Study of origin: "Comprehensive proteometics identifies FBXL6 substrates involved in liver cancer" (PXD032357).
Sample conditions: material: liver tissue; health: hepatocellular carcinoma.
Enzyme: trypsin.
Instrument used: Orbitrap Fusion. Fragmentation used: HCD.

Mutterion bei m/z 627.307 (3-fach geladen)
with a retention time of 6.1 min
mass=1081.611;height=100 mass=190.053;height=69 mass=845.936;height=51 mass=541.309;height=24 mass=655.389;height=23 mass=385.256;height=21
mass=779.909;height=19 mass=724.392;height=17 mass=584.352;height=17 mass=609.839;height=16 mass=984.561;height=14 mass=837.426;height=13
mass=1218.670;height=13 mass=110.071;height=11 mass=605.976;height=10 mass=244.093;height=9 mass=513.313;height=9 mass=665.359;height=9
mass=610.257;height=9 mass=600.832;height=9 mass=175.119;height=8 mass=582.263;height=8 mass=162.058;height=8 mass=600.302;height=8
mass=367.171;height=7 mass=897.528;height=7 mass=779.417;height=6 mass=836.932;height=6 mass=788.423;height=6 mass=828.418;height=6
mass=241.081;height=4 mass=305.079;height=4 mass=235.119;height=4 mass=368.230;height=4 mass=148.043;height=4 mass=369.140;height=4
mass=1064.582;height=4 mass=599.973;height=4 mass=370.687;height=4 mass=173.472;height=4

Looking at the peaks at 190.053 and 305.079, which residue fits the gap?
A residue mass of 115.027, that of aspartate (D), matches the observed gap of 115.026.

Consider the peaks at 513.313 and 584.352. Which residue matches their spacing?
Measured gap 71.039 versus residue mass 71.037: a match to alanine (A).

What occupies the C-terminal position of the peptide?
R = arginine.

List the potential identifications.
* [Acetyl]-M[Oxidation]DQTQHPSK[GG]AAQPLR (0.99)

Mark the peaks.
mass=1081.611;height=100 [y_9] mass=190.053;height=69 [b_1] mass=845.936;height=51 [y_14++] mass=541.309;height=24 [y_9++] mass=655.389;height=23 [y_6] mass=385.256;height=21 [y_3]
mass=779.909;height=19 [y_13-NH3++] mass=724.392;height=17 [y_12++] mass=584.352;height=17 [y_5] mass=609.839;height=16 [y_10++] mass=984.561;height=14 [y_8] mass=837.426;height=13 [y_14-NH3++]
mass=1218.670;height=13 [y_10] mass=110.071;height=11 [imm. H] mass=605.976;height=10 [precursor-CH4SO+++] mass=244.093;height=9 [internal DQ] mass=513.313;height=9 [y_4] mass=665.359;height=9 [y_11-NH3++]
mass=610.257;height=9 [unknown] mass=600.832;height=9 [y_10-H2O++] mass=175.119;height=8 [y_1] mass=582.263;height=8 [unknown] mass=162.058;height=8 [a_1] mass=600.302;height=8 [unknown]
mass=367.171;height=7 [internal TQH] mass=897.528;height=7 [y_7] mass=779.417;height=6 [y_13-H2O++] mass=836.932;height=6 [y_14-H2O++] mass=788.423;height=6 [y_13++] mass=828.418;height=6 [unknown]
mass=241.081;height=4 [b_2-CH4SO] mass=305.079;height=4 [b_2] mass=235.119;height=4 [internal HP] mass=368.230;height=4 [y_3-NH3] mass=148.043;height=4 [unknown] mass=369.140;height=4 [b_3-CH4SO]
mass=1064.582;height=4 [y_9-NH3] mass=599.973;height=4 [unknown] mass=370.687;height=4 [unknown] mass=173.472;height=4 [unknown]

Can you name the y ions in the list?
y1, y3, y4, y5, y6, y7, y8, y9, y10, y12, y13 and y14.

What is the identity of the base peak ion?
m/z 1081.611: y_9, the last 9 residues (PSKAAQPLR), charge 1+.

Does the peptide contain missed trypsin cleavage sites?
No, none.

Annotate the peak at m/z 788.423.
At m/z 788.423: y_13++, corresponding to the last 13 residues (QTQHPSKAAQPLR), charge 2+.